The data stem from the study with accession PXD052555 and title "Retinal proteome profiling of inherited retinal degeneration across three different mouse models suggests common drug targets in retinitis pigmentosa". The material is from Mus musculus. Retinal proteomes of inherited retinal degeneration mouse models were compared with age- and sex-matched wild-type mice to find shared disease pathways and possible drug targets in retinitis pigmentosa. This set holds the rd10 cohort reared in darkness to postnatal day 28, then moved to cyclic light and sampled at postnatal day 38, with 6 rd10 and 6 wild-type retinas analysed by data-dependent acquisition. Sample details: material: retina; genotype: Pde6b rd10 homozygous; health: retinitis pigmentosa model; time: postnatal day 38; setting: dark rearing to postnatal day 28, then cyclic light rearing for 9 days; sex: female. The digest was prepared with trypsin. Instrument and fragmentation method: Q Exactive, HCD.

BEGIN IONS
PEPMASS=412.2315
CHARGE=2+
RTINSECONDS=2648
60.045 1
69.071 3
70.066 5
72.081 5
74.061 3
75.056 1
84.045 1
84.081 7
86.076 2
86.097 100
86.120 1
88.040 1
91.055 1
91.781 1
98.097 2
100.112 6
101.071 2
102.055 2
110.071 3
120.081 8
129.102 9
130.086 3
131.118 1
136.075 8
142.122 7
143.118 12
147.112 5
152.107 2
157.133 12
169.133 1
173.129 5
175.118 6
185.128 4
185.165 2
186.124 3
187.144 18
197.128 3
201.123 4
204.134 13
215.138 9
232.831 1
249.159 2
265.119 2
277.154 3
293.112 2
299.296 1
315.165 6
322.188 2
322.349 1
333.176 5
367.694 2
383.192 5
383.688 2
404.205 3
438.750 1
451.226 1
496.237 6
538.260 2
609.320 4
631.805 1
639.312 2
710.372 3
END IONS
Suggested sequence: LTIYEGK - leaning / ITLYEGK - doubtful
The I/L forms fit the peaks equally well.
Observed mass: 822.448 Da
Explained peaks, taking the likeliest candidate: [(74.061, "imm(T)"), (84.045, "imm(E-H2O)"), (84.081, "imm(K-NH3)"), (86.097, "imm(L/I)"), (102.055, "imm(E)"), (129.102, "y(1)-H2O"), (130.086, "y(1)-NH3"), (136.075, "imm(Y)"), (147.112, "y(1)"), (186.124, "y(2)-H2O"), (187.144, "a(2)"), (197.128, "b(2)-H2O"), (204.134, "y(2)"), (215.138, "b(2)"), (249.159, "internal IY-CO"), (265.119, "internal YE-CO"), (277.154, "internal IY"), (293.112, "internal YE"), (315.165, "y(3)-H2O"), (333.176, "y(3)"), (496.237, "y(4)"), (609.320, "y(5)"), (710.372, "y(6)")]